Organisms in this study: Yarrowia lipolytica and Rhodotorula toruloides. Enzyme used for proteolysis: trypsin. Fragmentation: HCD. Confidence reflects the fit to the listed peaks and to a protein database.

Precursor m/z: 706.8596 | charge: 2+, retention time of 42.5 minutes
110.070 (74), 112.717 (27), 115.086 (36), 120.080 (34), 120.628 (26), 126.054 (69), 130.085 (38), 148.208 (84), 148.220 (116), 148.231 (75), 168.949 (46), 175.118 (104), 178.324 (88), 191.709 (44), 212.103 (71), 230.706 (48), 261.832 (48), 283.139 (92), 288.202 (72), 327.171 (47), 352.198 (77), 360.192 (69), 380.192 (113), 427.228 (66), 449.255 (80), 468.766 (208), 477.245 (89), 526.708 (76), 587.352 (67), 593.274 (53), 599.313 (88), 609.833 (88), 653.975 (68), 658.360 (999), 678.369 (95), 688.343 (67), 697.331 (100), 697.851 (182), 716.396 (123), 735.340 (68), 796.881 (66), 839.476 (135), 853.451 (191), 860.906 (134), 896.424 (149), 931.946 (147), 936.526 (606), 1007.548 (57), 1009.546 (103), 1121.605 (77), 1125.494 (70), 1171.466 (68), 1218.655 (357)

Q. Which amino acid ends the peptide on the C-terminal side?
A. Arginine, i.e. R.

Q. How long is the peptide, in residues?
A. It has 14 residues.

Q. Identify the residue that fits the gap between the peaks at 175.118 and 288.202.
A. Between the peaks lies a gap of 113.084, matching leucine or isoleucine (L/I), for which the residue mass is 113.084.

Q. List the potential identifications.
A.
  SGASTGVHEAVELR, 0.99

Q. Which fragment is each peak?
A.
175.118: y1
288.202: y2
587.352: y5
716.396: y6
853.451: y7
427.228: y7++
1009.546: y9
599.313: y11++
697.331: b8
697.851: prec-H2O++
110.070: immonium H